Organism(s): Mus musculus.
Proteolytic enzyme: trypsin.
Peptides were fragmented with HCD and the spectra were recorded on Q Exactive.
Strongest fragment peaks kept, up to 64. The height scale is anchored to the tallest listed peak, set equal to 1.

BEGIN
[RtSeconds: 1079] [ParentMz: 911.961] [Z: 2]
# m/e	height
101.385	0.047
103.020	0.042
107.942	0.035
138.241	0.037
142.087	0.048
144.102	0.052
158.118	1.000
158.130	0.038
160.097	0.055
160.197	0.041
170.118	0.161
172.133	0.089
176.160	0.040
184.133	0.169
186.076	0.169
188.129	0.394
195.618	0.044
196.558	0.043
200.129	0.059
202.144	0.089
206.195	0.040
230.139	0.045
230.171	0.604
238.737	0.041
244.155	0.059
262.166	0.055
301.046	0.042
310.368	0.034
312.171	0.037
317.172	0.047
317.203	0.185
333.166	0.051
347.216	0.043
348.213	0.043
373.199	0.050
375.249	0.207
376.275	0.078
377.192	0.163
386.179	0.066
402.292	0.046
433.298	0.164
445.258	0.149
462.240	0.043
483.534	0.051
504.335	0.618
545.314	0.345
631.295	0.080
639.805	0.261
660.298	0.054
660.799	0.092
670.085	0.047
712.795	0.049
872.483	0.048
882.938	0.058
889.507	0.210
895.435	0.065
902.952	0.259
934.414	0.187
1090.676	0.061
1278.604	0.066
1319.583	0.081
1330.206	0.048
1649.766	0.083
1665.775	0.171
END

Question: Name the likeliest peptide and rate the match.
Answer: (+229.16)-SIDNC(+57.02)DRNDAGK(+229.16)
Assignment confidence: 99%
Lower-ranked matches: none close

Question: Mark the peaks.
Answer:
376.275 y1 +K(+229.16)
433.298 y2 +G
504.335 y3 +A
889.507 y6 +RND
445.258 y6^2+
1278.604 y9 +NC(+57.02)D
639.805 y9^2+
317.203 b1 +(+229.16)-S
545.314 b3 +ID
934.414 b6 +NC(+57.02)D
1319.583 b9 +RND
660.298 b9^2+
872.483 y6-17
631.295 y9-17^2+
402.292 a2
902.952 precursor-18^2+
386.179 DRN internal
230.171 tag ion

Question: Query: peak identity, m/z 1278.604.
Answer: m/z 1278.604 represents y9, namely the last 9 residues (NCDRNDAGK), charge 1+.

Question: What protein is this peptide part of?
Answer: Titin (Ttn, A2ASS6), residues 25870 to 25881.

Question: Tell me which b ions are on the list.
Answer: b1, b3, b6 and b9.

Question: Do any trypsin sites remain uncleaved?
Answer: 1: after R7.